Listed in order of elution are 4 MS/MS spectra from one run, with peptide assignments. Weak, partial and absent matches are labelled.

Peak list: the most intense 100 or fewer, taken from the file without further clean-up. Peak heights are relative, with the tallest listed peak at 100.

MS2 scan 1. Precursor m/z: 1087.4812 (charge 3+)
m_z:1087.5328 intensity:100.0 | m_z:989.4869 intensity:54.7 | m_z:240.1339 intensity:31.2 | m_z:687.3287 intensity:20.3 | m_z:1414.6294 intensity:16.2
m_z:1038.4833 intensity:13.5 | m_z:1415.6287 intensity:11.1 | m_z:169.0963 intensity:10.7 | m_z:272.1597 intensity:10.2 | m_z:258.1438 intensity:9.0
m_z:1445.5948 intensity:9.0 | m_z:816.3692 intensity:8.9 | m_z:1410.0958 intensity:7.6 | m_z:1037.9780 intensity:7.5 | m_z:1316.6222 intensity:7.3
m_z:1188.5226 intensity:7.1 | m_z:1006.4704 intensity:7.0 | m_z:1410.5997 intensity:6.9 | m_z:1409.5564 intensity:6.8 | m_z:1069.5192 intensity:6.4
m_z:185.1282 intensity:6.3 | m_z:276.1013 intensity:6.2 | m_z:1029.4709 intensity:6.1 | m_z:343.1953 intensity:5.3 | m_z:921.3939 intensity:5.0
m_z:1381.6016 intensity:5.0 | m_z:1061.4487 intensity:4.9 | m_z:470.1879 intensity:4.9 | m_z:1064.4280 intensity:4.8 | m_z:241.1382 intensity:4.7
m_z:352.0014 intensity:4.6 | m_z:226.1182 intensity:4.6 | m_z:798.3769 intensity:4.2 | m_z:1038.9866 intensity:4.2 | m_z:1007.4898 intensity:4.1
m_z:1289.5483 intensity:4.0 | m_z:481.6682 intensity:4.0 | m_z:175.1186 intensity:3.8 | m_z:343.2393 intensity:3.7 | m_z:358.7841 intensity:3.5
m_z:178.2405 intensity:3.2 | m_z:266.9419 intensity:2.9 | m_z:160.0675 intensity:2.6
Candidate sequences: {"VSALAGPSSDDEN(+0.98)EEESKPEKEDEPQEDAK": "60%", "VSALAGPSSDDENEEESKPEKEDEPQEDAK as its M+1 isotope": "15%", "something unlisted": "25%"}
A deamidated peptide is hard to tell from a heavier isotope of the unmodified one.
Identified fragments, assuming the first:
| m/z | ion |
|---|---|
| 240.1339 | b3-H2O |
| 687.3287 | y6 |
| 1414.6294 | y12 |
| 1415.6287 | y12 13C |
| 169.0963 | b2-H2O |
| 272.1597 | internal SAL |
| 258.1438 | b3 |
| 1445.5948 | y26²⁺ |
| 816.3692 | y7 |
| 1188.5226 | y10 |
| 343.1953 | internal SALA |
| 470.1879 | internal DEPQ |
| 241.1382 | b3-H2O 13C |
| 226.1182 | internal AGP |

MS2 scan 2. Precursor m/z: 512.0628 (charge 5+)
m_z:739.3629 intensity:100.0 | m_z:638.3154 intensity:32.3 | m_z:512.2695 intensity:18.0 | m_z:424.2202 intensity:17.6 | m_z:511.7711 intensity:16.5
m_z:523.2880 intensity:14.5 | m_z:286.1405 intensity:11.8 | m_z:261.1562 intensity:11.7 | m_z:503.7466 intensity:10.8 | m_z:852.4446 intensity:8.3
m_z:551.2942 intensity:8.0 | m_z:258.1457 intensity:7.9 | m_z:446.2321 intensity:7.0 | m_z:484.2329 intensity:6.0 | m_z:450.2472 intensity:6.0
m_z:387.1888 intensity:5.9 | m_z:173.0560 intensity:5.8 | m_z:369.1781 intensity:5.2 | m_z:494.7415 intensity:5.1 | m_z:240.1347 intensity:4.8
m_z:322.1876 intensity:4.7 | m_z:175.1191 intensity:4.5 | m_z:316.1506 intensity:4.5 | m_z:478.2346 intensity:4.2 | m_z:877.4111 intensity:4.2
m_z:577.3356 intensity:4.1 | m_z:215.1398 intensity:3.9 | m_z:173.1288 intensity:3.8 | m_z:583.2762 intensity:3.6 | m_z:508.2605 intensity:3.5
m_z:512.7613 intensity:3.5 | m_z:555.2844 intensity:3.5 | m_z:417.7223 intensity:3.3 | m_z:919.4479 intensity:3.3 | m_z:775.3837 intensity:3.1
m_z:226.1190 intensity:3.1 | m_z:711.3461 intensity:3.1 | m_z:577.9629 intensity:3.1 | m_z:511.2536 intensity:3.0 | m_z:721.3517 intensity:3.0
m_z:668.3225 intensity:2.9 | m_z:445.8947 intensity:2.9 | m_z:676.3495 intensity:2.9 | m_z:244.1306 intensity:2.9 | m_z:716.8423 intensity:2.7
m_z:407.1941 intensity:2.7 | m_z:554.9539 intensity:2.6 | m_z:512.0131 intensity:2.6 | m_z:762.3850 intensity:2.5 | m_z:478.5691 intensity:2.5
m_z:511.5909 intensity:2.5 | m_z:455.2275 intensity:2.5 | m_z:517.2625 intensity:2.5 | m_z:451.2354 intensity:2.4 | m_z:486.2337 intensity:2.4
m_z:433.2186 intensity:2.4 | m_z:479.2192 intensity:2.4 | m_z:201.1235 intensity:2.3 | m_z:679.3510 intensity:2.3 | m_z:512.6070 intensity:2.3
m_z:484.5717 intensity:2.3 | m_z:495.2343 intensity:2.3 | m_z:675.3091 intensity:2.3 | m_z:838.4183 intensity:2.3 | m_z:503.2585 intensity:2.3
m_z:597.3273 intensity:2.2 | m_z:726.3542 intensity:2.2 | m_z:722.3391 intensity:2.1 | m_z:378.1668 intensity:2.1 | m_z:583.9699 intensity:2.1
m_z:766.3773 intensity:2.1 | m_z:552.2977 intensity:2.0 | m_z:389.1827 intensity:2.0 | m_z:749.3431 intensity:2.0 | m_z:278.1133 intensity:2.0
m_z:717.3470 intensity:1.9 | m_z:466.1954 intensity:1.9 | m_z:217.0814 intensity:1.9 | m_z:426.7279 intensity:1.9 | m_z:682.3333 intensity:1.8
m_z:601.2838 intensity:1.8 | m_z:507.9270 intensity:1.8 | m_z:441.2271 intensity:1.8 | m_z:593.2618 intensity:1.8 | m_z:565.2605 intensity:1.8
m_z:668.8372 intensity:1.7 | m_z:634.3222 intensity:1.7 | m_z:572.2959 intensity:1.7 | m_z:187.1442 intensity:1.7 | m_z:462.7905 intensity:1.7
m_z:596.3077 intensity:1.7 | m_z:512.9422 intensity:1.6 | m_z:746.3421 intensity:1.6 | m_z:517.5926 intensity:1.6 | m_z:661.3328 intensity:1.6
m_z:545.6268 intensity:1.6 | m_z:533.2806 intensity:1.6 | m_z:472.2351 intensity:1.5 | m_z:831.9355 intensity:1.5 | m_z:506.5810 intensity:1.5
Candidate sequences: {"DQRPVN(+0.98)HLHQHSVLSQQTQFR": "80%", "DQRPVNHLHQ(+0.98)HSVLSQQTQFR": "10%", "DQ(+0.98)RPVNHLHQHSVLSQQTQFR": "5%"}
Same sequence; the site is what is uncertain.
Source protein: Rho GTPase-activating protein 21 (Arhgap21, Q6DFV3) | Taxon: Mus musculus
Identified fragments, assuming the first:
| m/z | ion |
|---|---|
| 551.2942 | y4 |
| 484.2329 | b12³⁺ |
| 450.2472 | y3 |
| 322.1876 | y2 |
| 175.1191 | y1 |
| 877.4111 | y7-NH3 |
| 555.2844 | b14³⁺ 13C |
| 775.3837 | b13²⁺ |
| 711.3461 | b6 |
| 721.3517 | y12-NH3²⁺ |
| 716.8423 | b12-H2O²⁺ |
| 554.9539 | b14³⁺ |
| 455.2275 | b11³⁺ |
| 517.2625 | b13³⁺ |
| 433.2186 | y3-NH3 |
| 679.3510 | y5 |
| 484.5717 | b12³⁺ 13C |
| 597.3273 | y10²⁺ |
| 583.9699 | b15³⁺ |
| 766.3773 | b13-H2O²⁺ |
| 552.2977 | y4 13C |
| 717.3470 | b12-H2O²⁺ 13C |
| 682.3333 | b11²⁺ |
| 596.3077 | b5 |
| 517.5926 | b13³⁺ 13C |
| 661.3328 | y5-H2O |
| 533.2806 | y4-H2O |
| 472.2351 | b8-H2O²⁺ |
| 831.9355 | b14²⁺ |

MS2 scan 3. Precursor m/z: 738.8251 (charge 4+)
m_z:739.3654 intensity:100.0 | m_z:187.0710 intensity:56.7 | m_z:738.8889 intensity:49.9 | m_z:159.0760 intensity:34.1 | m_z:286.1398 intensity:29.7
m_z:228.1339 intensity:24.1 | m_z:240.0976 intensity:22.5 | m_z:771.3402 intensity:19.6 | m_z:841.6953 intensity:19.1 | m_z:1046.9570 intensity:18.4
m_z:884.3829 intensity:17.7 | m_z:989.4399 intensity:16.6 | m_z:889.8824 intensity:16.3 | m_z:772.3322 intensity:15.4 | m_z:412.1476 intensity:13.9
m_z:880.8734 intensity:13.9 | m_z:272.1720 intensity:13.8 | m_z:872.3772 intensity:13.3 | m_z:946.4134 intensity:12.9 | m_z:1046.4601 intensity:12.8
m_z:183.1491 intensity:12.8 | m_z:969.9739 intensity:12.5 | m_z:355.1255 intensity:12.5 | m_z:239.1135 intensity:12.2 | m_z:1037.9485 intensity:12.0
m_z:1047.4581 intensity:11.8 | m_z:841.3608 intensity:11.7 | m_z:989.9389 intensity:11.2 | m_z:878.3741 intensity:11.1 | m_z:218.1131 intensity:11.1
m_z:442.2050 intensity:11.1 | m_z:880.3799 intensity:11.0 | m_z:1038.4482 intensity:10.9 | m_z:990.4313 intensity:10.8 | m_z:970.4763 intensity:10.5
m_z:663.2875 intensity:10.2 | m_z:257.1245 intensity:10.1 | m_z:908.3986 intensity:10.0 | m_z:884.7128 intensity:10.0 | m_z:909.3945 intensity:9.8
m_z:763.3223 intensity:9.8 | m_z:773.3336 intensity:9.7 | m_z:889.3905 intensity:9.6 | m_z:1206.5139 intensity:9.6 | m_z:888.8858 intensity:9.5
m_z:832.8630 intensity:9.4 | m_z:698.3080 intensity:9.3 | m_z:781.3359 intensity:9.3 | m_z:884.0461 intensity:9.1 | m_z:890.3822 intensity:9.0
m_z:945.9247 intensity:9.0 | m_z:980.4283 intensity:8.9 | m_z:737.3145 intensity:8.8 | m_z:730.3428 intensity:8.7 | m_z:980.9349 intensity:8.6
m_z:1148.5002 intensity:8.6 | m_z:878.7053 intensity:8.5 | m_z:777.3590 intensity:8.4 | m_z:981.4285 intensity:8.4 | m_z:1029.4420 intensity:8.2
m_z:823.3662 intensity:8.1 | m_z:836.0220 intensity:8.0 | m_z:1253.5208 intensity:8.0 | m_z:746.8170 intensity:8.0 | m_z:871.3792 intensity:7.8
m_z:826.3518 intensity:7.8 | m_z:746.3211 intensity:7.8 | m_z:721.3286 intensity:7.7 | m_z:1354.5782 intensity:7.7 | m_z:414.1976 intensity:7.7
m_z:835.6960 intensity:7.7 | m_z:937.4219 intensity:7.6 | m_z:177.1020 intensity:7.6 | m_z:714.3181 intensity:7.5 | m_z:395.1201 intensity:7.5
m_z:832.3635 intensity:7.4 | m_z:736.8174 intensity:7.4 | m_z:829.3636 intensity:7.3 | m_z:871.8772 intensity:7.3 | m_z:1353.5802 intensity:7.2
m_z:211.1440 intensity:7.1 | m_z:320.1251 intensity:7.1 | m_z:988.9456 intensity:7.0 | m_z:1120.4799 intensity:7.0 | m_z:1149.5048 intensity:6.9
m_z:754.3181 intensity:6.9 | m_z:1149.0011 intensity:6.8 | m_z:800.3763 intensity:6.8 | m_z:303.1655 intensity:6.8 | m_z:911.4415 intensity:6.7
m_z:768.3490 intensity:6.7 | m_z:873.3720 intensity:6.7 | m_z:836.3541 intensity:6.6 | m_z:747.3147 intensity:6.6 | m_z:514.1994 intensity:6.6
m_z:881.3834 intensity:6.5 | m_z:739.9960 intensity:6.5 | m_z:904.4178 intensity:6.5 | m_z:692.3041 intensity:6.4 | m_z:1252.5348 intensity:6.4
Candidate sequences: {"DAVQQDGFN(+0.98)SLNTAHTTENHGTGNHSAQ": "65%", "DAVQQDGFNSLN(+0.98)TAHTTENHGTGNHSAQ": "20%", "something unlisted": "15%"}
Same sequence; the site is what is uncertain.
Source protein: Serine/threonine-protein phosphatase 2B catalytic subunit beta isoform (Ppp3cb, P48453) | Taxon: Mus musculus
Identified fragments, assuming the first:
| m/z | ion |
|---|---|
| 187.0710 | b2 |
| 159.0760 | a2 |
| 286.1398 | b3 |
| 771.3402 | y8 |
| 1046.9570 | y20²⁺ 13C |
| 772.3322 | y15-H2O²⁺ |
| 946.4134 | y27³⁺ |
| 1046.4601 | y20²⁺ |
| 1037.9485 | y20-NH3²⁺ |
| 1047.4581 | y20²⁺ 13C2 |
| 218.1131 | y2 |
| 442.2050 | y4 |
| 880.3799 | y17-NH3²⁺ |
| 1038.4482 | y20-NH3²⁺ 13C |
| 908.3986 | y9 |
| 909.3945 | y9 13C |
| 889.3905 | y17²⁺ 13C |
| 888.8858 | y17²⁺ |
| 781.3359 | y15²⁺ |
| 980.4283 | y19-NH3²⁺ |
| 737.3145 | y14-H2O²⁺ 13C |
| 980.9349 | y19-NH3²⁺ 13C |
| 1148.5002 | y22²⁺ |
| 981.4285 | y19-NH3²⁺ 13C2 |
| 1354.5782 | y13 13C |
| 414.1976 | b4 |
| 736.8174 | y14-H2O²⁺ |
| 1353.5802 | y13 |
| 320.1251 | internal DGF |
| 988.9456 | y19²⁺ |
| 1149.5048 | y22²⁺ 13C2 |
| 754.3181 | y8-NH3 |
| 1149.0011 | y22²⁺ 13C |
| 692.3041 | y26⁴⁺ |
| 1252.5348 | y12 |

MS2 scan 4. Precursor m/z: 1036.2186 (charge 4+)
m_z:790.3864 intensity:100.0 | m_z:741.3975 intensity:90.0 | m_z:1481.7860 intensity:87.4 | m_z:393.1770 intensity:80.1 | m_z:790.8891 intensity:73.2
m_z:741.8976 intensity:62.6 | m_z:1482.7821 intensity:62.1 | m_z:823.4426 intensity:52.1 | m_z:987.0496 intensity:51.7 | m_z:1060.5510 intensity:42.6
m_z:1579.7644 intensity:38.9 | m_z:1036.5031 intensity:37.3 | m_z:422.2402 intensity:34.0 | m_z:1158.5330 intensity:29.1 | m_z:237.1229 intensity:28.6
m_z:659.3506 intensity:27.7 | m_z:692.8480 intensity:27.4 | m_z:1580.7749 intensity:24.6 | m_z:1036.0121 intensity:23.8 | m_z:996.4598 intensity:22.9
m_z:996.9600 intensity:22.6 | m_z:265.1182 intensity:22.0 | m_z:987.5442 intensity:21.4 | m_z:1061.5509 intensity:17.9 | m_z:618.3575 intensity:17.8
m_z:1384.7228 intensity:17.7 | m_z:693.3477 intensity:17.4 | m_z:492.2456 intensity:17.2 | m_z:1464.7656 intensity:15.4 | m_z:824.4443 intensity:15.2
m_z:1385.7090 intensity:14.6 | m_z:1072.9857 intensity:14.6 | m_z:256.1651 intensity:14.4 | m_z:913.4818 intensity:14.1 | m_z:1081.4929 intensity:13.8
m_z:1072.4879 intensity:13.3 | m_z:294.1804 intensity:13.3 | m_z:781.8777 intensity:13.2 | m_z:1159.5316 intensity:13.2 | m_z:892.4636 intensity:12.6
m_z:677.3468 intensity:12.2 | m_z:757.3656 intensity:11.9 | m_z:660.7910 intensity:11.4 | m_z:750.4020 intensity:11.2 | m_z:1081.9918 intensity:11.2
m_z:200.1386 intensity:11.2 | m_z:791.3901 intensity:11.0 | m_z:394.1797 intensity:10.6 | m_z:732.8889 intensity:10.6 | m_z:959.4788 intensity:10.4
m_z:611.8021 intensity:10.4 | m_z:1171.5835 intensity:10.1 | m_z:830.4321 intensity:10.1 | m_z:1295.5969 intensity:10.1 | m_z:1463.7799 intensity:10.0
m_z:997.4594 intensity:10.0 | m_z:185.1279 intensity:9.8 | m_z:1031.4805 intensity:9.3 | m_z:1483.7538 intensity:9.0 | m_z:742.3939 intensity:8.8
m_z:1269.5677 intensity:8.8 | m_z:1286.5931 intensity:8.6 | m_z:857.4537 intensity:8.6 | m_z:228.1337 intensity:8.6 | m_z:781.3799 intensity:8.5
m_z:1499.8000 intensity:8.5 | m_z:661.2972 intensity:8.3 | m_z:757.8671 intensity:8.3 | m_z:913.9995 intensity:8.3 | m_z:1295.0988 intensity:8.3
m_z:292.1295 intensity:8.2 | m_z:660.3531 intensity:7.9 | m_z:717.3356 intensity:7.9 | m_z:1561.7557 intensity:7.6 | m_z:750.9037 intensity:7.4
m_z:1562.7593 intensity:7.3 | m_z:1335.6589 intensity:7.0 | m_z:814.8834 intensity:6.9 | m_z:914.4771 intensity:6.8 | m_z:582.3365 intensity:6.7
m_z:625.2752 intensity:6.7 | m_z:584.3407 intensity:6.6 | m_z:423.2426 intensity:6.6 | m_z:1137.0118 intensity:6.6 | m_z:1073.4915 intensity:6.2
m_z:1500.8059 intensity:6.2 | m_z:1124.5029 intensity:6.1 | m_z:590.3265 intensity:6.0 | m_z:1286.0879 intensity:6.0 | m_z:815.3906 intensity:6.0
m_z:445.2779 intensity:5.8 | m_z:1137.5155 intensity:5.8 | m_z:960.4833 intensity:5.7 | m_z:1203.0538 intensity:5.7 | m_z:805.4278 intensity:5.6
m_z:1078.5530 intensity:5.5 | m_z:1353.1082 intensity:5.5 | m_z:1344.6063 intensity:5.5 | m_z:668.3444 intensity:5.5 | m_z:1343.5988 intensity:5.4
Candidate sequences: {"LAAAQGQTSQGPTQDGGALETS(+79.97)PHEDEPRGDEPDVASVSR as its M+1 isotope": "85%", "LAAAQGQTSQGPTQDGGALET(+79.97)SPHEDEPRGDEPDVASVSR as its M+1 isotope": "15%"}
Same sequence; the site is what is uncertain.
Monoisotopic mass: 4139.8305 Da | Backbone bonds with an ion: 10 of 39 | Source protein: Elongation factor-like GTPase 1 (Efl1, Q8C0D5) | Taxon: Mus musculus | Order not shown by the fragments: L1-A2, A4-T8, S9-S22, P23-E25, P28-D31, P33-D34, V35-R40
Identified fragments, assuming the first:
| m/z | ion |
|---|---|
| 741.3975 | b8 |
| 692.8480 | y13²⁺ |
| 996.4598 | y18²⁺ |
| 996.9600 | y18²⁺ 13C |
| 618.3575 | y6 |
| 693.3477 | y13²⁺ 13C |
| 256.1651 | b3 |
| 1081.4929 | y20-H3PO4²⁺ |
| 757.3656 | y14²⁺ |
| 1081.9918 | y20-H3PO4²⁺ 13C |
| 959.4788 | y9 |
| 830.4321 | y8 |
| 1295.5969 | y25-H3PO4²⁺ 13C |
| 997.4594 | y18²⁺ 13C2 |
| 185.1279 | b2 |
| 1031.4805 | p-H2O⁴⁺ |
| 742.3939 | b8 13C |
| 757.8671 | y14²⁺ 13C |
| 1295.0988 | y25-H3PO4²⁺ |
| 814.8834 | y15²⁺ |
| 815.3906 | y15²⁺ 13C |
| 960.4833 | y9 13C |

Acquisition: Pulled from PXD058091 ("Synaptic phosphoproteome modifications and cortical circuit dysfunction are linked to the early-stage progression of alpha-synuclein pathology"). Organism: Mus musculus. The enzyme used for digestion was trypsin. Fragmentation by HCD; spectra measured on Orbitrap Fusion Lumos.